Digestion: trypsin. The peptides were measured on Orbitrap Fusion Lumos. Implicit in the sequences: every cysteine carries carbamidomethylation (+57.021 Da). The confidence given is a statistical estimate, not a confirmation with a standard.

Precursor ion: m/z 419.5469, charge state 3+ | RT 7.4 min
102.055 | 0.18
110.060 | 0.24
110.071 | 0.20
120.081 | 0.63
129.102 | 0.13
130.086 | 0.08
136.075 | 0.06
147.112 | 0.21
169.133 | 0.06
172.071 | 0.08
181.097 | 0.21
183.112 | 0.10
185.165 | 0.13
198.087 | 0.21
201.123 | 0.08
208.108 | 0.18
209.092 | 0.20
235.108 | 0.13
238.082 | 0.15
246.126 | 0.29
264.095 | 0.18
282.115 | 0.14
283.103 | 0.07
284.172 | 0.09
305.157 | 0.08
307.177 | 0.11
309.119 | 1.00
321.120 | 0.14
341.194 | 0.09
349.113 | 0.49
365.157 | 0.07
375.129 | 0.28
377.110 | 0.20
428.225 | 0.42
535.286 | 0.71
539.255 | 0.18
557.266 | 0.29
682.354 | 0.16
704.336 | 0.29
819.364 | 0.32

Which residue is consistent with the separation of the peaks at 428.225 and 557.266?
The interval measures 129.041 and matches glutamate (E), residue mass 129.043.

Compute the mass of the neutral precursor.
Multiplying (m/z − 1.00728) by 3 gives a neutral mass of 1255.619 Da.

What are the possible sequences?
QPVLDFESGHK (0.99)

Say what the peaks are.
b5-H2O (535.286), Imm-F (120.081), y4 (428.225), y7 (819.364), y6 (704.336), y5 (557.266), y1 (147.112), b2-NH3 (209.092), Imm-H (110.071), Imm-E (102.055), b2-H2O (208.108), y5-H2O (539.255), b6-H2O (682.354), y1-H2O (129.102), b3-H2O (307.177), y2 (284.172), y3 (341.194), y1-NH3 (130.086)

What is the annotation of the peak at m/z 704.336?
m/z: 704.336 | Ion: y6 | Description: the last 6 residues (FESGHK), charge 1+